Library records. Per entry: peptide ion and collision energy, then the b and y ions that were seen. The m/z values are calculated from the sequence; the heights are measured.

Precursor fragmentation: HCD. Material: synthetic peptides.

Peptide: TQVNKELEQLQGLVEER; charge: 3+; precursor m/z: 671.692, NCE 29
    175.119; 7% = y1
    230.114; 48% = b2
    266.640; 1% = y4++
    304.162; 13% = y2
    329.182; 8% = b3
    407.227; 5% = b7++
    415.722; 4% = y7++
    433.204; 19% = y3
    443.225; 3% = b4
    471.748; 7% = b8++
    472.264; 7% = y8++
    532.273; 29% = y4
    535.777; 19% = b9++
    571.320; 2% = b5
    592.320; 7% = b10++
    645.357; 14% = y5
    656.349; 3% = b11++
    657.357; 1% = y11++
    684.859; 6% = b12++
    700.362; 7% = b6
    702.378; 100% = y6
    741.402; 3% = b13++
    785.925; 4% = y13++
    830.437; 65% = y7
    842.947; 8% = y14++
    855.457; 3% = b15++
    892.481; 22% = y15++
    942.489; 15% = b8
    943.521; 28% = y8
    956.510; 1% = y16++
    1070.548; 17% = b9
    1071.579; 15% = y9
    1183.632; 7% = b10
    1200.622; 3% = y10
    1313.706; 2% = y11
    1442.749; 2% = y12

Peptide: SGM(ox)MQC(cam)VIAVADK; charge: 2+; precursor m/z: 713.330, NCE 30
    145.061; 8% = b2
    147.113; 25% = y1
    262.140; 33% = y2
    292.096; 75% = b3
    333.177; 100% = y3
    423.137; 15% = b4
    432.245; 39% = y4
    502.266; 3% = y9++
    503.282; 71% = y5
    551.195; 16% = b5
    567.786; 2% = y10++
    616.366; 40% = y6
    641.304; 10% = y11++
    711.226; 6% = b6
    715.435; 30% = y7
    810.294; 15% = b7
    875.466; 89% = y8
    923.378; 6% = b8
    994.415; 10% = b9
    1003.524; 58% = y9
    1093.484; 5% = b10
    1134.565; 60% = y10

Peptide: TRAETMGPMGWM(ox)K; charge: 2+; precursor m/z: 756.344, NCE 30
    147.113; 58% = y1
    258.156; 8% = b2
    294.148; 92% = y2
    329.193; 6% = b3
    458.236; 29% = b4
    480.228; 22% = y3
    516.734; 21% = b10++
    537.249; 26% = y4
    559.283; 11% = b5
    683.291; 9% = b12++
    690.324; 46% = b6
    747.345; 81% = b7
    765.342; 8% = y6
    822.364; 12% = y7
    953.404; 8% = y8
    975.439; 74% = b9
    1032.460; 100% = b10
    1218.539; 84% = b11
    1254.532; 13% = y11
    1365.575; 10% = b12

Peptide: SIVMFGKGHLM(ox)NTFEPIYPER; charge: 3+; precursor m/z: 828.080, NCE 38
    175.119; 30% = y1
    201.123; 100% = b2
    300.192; 43% = b3
    387.711; 3% = y6++
    401.214; 45% = y3
    431.232; 3% = b4
    564.278; 23% = y4
    677.362; 7% = y5
    774.414; 94% = y6
    831.901; 3% = y13++
    903.457; 18% = y7
    952.970; 2% = y16++
    957.497; 3% = b9
    1026.504; 2% = y17++
    1050.526; 21% = y8
    1070.582; 2% = b10
    1141.558; 2% = y19++
    1151.573; 10% = y9
    1265.616; 15% = y10
    1412.651; 3% = y11
    1525.736; 2% = y12

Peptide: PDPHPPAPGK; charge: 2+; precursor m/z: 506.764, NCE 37
    147.113; 6% = y1
    204.134; 6% = y2
    213.087; 14% = b2
    283.668; 3% = y6++
    301.187; 27% = y3
    310.140; 3% = b3
    352.198; 7% = y7++
    356.674; 2% = b7++
    372.224; 4% = y4
    400.724; 9% = y8++
    447.199; 10% = b4
    469.277; 9% = y5
    544.251; 2% = b5
    566.330; 100% = y6
    703.389; 3% = y7
    712.341; 3% = b7
    800.441; 10% = y8
    915.468; 2% = y9